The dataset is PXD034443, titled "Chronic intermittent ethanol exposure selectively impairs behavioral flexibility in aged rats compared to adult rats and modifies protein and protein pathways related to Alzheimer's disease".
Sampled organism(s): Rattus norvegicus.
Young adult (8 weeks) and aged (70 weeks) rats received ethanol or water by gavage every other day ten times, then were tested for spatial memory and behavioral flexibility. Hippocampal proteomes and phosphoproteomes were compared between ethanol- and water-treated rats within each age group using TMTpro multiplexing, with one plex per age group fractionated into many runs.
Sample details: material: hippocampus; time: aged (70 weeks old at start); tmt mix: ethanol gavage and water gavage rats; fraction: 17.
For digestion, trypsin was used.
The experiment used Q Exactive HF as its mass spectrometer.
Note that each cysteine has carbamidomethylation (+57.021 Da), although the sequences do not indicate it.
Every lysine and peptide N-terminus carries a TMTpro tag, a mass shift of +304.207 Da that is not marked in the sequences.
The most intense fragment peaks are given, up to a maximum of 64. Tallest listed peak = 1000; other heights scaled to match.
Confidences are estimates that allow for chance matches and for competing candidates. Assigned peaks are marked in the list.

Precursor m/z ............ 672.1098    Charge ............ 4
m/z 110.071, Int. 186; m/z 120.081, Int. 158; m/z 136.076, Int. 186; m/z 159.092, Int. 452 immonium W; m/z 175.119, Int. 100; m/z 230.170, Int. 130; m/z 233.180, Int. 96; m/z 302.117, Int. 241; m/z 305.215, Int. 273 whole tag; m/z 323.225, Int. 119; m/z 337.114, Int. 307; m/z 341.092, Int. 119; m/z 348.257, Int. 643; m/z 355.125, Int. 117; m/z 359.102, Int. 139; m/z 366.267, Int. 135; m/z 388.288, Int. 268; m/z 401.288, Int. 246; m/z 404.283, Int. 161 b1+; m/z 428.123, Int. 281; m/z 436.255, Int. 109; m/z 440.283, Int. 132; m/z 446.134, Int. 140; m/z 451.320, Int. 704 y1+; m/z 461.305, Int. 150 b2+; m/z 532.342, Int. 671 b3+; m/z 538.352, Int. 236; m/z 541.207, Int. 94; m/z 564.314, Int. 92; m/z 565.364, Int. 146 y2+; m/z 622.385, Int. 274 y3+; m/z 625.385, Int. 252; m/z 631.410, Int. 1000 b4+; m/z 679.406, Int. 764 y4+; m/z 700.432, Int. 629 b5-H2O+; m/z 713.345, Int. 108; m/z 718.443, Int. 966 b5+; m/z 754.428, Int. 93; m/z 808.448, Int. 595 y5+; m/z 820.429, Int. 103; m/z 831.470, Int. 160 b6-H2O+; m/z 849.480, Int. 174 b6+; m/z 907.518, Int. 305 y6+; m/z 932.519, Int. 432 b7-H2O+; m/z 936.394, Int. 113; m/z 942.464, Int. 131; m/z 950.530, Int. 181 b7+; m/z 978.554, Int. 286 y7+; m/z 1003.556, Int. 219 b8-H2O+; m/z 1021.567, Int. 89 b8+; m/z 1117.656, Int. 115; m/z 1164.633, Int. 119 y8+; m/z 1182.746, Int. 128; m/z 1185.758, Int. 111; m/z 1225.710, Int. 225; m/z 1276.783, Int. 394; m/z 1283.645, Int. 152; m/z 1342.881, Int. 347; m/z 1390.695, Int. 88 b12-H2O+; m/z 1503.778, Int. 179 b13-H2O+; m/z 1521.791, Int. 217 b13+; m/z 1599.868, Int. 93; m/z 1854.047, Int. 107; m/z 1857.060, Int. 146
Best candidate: VGAVSMTAADSNLWAVEGGNK (very high)
Modified residues: only the fixed ones
Formula: C104[13C]14H191N27[15N]4O37S
Precursor mass error: +0.4 ppm
Share of listed intensity explained: 57%
Bonds covered: 16 of 20
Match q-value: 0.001
Source protein: Prenylcysteine oxidase 1 (Pcyox1, Q99ML5)
Taxon: Rattus norvegicus
Observed mass: 2684.410 Da
Order not fixed by the main ion series: A9-L13